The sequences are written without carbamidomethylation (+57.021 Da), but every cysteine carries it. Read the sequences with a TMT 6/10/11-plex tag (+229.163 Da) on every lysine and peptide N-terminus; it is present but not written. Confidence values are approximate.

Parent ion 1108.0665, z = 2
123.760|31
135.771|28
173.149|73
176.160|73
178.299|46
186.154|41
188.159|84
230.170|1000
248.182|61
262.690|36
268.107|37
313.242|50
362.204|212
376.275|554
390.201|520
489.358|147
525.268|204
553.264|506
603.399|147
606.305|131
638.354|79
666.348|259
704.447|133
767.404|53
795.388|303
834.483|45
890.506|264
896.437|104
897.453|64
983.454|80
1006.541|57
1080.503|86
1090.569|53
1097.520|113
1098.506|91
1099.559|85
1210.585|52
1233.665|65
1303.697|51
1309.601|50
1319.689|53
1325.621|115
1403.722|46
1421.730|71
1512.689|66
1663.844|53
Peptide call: CYIETSNLDGETNLK - 99%
Formula: C89[13C]8H157N21[15N]2O33S
Calculated mass: 2214.1244 Da
Mass error: -2.7 ppm
Explained intensity: 78%
Bonds covered: 13 of 14
Peptide ends: one end was not made by the enzyme
Fragment annotation: 230.170 is whole tag, 362.204 is a1, 376.275 is y1, 390.201 is b1, 489.358 is y2, 525.268 is a2, 553.264 is b2, 603.399 is y3, 638.354 is a3, 666.348 is b3, 704.447 is y4, 795.388 is b4, 890.506 is y6, 896.437 is b5, 983.454 is b6, 1080.503 is b7-17, 1097.520 is b7, 1099.559 is precursor-17^2+, 1210.585 is b8, 1319.689 is y10, 1325.621 is b9, 1403.722 is y11-17

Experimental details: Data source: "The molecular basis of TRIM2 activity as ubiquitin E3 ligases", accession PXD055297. The study covers Homo sapiens and Mus musculus. Sample details: method: TMT isobaric labelling, high pH reversed-phase fractionation, nanoLC-MS/MS DDA; fraction: fraction 10. Cleavage enzyme: trypsin. Fragmentation mode: HCD.